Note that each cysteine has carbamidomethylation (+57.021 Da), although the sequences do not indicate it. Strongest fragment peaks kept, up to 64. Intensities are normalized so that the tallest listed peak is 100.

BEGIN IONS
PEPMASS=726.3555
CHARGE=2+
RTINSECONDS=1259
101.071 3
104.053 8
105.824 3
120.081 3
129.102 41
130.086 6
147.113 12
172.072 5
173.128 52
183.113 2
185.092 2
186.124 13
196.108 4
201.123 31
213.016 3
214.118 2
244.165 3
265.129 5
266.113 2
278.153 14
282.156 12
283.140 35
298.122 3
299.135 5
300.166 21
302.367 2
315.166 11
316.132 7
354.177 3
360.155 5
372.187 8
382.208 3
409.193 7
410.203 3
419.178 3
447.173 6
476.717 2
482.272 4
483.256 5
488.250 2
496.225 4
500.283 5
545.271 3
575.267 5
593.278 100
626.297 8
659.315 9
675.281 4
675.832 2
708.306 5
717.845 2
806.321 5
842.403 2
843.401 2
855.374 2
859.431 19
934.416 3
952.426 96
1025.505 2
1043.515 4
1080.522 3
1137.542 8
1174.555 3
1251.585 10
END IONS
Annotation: y1 at 147.113; y2 at 278.153; y3 at 409.193; y4 at 496.225; y5 at 593.278; y6 at 708.306; y7 at 855.374; y8 at 952.426; y8++ at 476.717; y9 at 1080.522; y10 at 1137.542; y11 at 1251.585; y11++ at 626.297; y12++ at 675.832; b2 at 201.123; b3 at 315.166; b4 at 372.187; b5 at 500.283; b8 at 859.431; b10 at 1043.515; b11 at 1174.555; y1-H2O at 129.102; y1-NH3 at 130.086; y5-H2O at 575.267; y8-H2O at 934.416; b2-H2O at 183.113; b4-H2O at 354.177; b5-H2O at 482.272; b5-NH3 at 483.256; b8-NH3 at 842.403; b10-H2O at 1025.505; a2 at 173.128; precursor-NH3++ at 717.845; internal NG at 172.072; internal PS at 185.092; internal GK at 186.124; internal VN at 214.118; internal PSM-H2O at 298.122; internal NGK at 300.166; internal PSM at 316.132; internal PFD at 360.155; internal PSMM at 447.173; internal KPFD at 488.250; internal PFDPSM at 675.281; imm M at 104.053; imm F at 120.081; b8-NH3 iso1 at 843.401
Possible peptides:
1. TVNGKPFDPSMMK | 99%
Formula: C63H102N16O19S2; Mass error: +1.1 ppm; Bond coverage: 12 of 12; Precursor neutral mass: 1450.696 Da; Termini: one end was not made by the enzyme; Residues whose order the peaks leave open: none

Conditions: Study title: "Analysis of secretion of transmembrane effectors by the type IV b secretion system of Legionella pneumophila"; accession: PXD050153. The sample comes from Legionella pneumophila. Proteins were subjected to digestion with trypsin. Recorded with HCD fragmentation (instrument: Q Exactive).